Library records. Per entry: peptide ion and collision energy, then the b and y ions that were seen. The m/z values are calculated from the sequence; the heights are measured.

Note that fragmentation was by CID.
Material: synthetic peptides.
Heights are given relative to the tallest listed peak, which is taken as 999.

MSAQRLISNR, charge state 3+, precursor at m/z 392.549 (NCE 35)
219.080; 50 (b2),
344.184; 20 (b6^2),
376.194; 80 (y3),
379.735; 20 (y6^2),
443.764; 50 (y7^2),
479.283; 380 (y8^2),
489.278; 20 (y4),
522.799; 999 (y9^2)

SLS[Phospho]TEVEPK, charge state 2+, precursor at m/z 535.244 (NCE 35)
201.123; 360 (b2),
244.166; 629 (y2),
301.163; 40 (y5^2),
351.687; 30 (y6^2),
368.122; 100 (b3),
373.208; 320 (y3),
435.186; 70 (y7^2),
469.169; 120 (b4),
472.277; 400 (y4),
491.728; 300 (y8^2),
598.212; 150 (b5),
601.319; 180 (y5),
697.280; 130 (b6),
702.367; 220 (y6),
826.323; 260 (b7),
869.365; 999 (y7),
923.376; 40 (b8)

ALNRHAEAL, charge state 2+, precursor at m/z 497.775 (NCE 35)
185.128; 20 (b2),
203.139; 30 (y2),
296.669; 30 (b5^2),
332.182; 100 (y3),
396.709; 729 (b7^2),
403.219; 20 (y4),
405.714; 60 (y7^2),
432.228; 999 (b8^2),
455.272; 50 (b4),
462.257; 30 (y8^2),
540.278; 20 (y5),
592.331; 100 (b5),
663.369; 130 (b6),
696.379; 20 (y6),
792.411; 70 (b7),
810.422; 60 (y7),
863.448; 10 (b8)

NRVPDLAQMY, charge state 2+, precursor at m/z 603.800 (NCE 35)
182.081; 30 (y1),
271.151; 50 (b2),
313.122; 200 (y2),
370.220; 120 (b3),
383.714; 30 (b7^2),
441.180; 80 (y3),
447.743; 190 (b8^2),
467.272; 60 (b4),
512.217; 70 (y4),
513.263; 999 (b9^2),
582.299; 40 (b5),
625.301; 20 (y5),
695.383; 160 (b6),
766.421; 190 (b7),
837.381; 130 (y7),
894.479; 440 (b8),
936.450; 40 (y8),
1025.520; 70 (b9)